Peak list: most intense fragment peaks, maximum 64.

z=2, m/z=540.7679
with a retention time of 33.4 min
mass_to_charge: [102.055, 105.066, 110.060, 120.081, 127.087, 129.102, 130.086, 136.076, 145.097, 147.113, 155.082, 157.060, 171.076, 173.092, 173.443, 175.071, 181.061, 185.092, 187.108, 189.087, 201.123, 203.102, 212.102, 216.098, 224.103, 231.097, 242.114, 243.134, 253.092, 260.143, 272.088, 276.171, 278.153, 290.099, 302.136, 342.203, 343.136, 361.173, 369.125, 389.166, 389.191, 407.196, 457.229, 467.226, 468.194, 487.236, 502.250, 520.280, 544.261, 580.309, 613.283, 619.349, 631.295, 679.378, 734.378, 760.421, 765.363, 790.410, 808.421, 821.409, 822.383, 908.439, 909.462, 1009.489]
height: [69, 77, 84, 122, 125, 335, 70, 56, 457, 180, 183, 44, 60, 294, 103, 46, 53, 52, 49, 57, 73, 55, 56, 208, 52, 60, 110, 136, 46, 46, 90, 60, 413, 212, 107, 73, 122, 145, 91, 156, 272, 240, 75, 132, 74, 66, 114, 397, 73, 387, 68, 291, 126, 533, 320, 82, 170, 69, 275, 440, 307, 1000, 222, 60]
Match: ATSSDVIEMK (almost certain)
Theoretical neutral mass: 1079.5169 Da; Error: +4.0 ppm; Explained intensity: 56%; Bonds covered: 9 of 9; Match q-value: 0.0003; Source protein: Exosome RNA helicase MTR4 (MTREX, P42285); Location: 864-873; Organism: Homo sapiens; Precursor neutral mass: 1079.521 Da; Order not shown by the fragments: none
Ions assigned:
y1 +K 147.113
y2 +M 278.153
y3 +E 407.196
y4 +I 520.280
y5 +V 619.349
y6 +D 734.378
y7 +S 821.409
y8 +S 908.439
y9 +T 1009.489
b2 +AT 173.092
y1-18 129.102
y1-17 130.086
y2-18 260.143
b2-18 155.082
b3-18 242.114
a2 145.097
internal SS-18 157.060
internal TS-18 171.076
internal SS 175.071
internal TS 189.087
internal IE 243.134
internal SSD-18 272.088
internal SSD 290.099
internal SDV 302.136
internal VIE 342.203
internal SSDV 389.166
internal DVIE 457.229
imm E 102.055

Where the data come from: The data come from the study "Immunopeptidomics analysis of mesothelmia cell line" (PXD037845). The sample comes from Homo sapiens. Digestion enzyme: none used. Data acquired on Orbitrap Fusion.